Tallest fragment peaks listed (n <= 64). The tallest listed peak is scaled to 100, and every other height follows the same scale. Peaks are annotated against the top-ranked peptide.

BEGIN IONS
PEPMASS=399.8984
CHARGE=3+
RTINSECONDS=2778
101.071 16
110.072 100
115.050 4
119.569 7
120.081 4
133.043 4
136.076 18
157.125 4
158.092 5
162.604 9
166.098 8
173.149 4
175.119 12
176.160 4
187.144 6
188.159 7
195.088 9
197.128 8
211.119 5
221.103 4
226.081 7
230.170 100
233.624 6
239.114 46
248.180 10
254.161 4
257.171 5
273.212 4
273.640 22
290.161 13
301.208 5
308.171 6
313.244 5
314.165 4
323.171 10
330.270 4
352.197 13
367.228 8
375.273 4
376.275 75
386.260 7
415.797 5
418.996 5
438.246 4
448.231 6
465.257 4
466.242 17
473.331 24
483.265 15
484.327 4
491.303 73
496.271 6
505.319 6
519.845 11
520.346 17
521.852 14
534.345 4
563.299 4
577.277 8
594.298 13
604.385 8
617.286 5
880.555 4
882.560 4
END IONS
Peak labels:
376.275  y1
491.303  y2
604.385  y3
239.114  b2
352.197  b3
466.242  b4
233.624  b4++
594.298  b5
221.103  b2-H2O
448.231  b4-H2O
577.277  b5-NH3
211.119  a2
438.246  a4
101.071  imm Q
110.072  imm H
230.170  tag ion
Proposed sequence: HTLNQIDK[TMT6plex]
Estimated probability: 99%
Calculated mass: 1196.6716 Da
Precursor mass error: +1.5 ppm
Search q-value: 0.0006
Protein match: Alpha-2-HS-glycoprotein (AHSG, A0A8C0P2U0)
Residues the ladder does not order: H1-T2

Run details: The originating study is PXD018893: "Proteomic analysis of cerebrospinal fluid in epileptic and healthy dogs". organism=Canis lupus familiaris. Sample conditions: material: cerebrospinal fluid. The digest was prepared with trypsin. Mass spectrometer used: Q Exactive Plus.